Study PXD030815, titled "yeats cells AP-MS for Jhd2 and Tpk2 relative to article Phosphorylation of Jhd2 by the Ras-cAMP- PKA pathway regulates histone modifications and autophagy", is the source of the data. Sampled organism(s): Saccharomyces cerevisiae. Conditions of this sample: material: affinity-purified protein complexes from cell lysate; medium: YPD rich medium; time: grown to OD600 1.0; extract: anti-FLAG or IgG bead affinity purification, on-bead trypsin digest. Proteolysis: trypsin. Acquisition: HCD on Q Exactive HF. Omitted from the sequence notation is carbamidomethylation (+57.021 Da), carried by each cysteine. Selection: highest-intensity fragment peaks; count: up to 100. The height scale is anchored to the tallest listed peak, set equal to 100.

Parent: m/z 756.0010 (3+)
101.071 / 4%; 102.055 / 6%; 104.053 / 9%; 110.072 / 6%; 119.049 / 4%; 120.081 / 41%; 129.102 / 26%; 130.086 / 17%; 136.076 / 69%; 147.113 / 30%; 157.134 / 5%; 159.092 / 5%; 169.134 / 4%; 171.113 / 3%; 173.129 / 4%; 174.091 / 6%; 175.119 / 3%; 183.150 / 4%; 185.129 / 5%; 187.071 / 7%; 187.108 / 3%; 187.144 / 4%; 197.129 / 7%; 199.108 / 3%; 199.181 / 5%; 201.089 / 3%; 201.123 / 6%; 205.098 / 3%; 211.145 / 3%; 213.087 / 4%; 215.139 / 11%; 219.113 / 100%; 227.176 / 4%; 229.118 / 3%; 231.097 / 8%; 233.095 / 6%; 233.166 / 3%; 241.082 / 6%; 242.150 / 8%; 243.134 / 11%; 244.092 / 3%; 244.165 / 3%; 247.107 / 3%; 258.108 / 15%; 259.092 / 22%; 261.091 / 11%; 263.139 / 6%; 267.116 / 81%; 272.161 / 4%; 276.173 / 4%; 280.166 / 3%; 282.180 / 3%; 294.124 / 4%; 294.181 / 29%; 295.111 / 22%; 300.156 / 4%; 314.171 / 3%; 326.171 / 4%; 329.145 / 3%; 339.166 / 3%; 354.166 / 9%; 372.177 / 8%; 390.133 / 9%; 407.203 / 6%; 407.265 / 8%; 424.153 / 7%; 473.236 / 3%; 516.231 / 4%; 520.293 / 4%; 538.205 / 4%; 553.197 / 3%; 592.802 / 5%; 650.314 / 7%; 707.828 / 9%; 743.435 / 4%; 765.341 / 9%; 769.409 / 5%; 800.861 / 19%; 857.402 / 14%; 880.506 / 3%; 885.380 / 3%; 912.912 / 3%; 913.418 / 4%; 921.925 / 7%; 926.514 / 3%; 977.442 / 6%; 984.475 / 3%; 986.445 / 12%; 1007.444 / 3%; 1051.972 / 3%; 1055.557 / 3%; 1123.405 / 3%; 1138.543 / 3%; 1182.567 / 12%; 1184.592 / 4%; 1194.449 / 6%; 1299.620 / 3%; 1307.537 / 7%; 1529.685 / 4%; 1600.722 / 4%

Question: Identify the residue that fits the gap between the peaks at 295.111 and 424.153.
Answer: For a gap of 129.042, the match is glutamate (E), with residue mass 129.043.

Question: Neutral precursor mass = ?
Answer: 2264.981 Da; that is (m/z − 1.00728) times 3.

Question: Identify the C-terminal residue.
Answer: K (lysine).

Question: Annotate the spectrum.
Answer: 147.11 [y1 +K], 294.18 [y2 +F], 407.27 [y3 +L], 926.51 [y7], 1055.56 [y8 +E], 1184.59 [y9 +E], 592.80 [y9++], 1299.62 [y10 +D], 650.31 [y10++], 707.83 [y11++ +D], 1529.69 [y12 +D], 765.34 [y12++], 1600.72 [y13 +A], 800.86 [y13++], 857.40 [y14++ +L], 921.93 [y15++ +E], 986.45 [y16++ +E], 1051.97 [y17++ +M], 295.11 [b2 +YM], 424.15 [b3 +E], 553.20 [b4 +E], 129.10 [y1-H2O], 130.09 [y1-NH3], 276.17 [y2-H2O], 912.91 [y15-H2O++], 913.42 [y15-NH3++], 977.44 [y16-H2O++], 267.12 [a2], 157.13 [int. LA-CO], 185.13 [int. LA], 187.07 [int. AD], 215.14 [int. EL-CO], 231.10 [int. EE-CO], 233.10 [int. ME-CO], 241.08 [int. EE-H2O], 243.13 [int. EL], 259.09 [int. EE], 261.09 [int. ME], 300.16 [int. LAD], 314.17 [int. ELA], 354.17 [int. EEL-H2O], 372.18 [int. EEL], 390.13 [int. MEE], 102.06 [immonium E], 104.05 [immonium M], 120.08 [immonium F], 136.08 [immonium Y]

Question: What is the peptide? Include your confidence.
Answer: YMEELADDDEERFSELFK, probability 99%

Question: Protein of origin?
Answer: Large ribosomal subunit protein uL18 (RPL5, P26321), residues 207 to 224.

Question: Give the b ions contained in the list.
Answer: b2, b3 and b4.

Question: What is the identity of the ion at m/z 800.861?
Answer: Ion: y13++. m/z: 800.861. Corresponds to the last 13 residues (ADDDEERFSELFK), charge 2+.

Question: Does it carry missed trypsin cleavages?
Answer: The enzyme failed to cut after R12, giving a count of 1.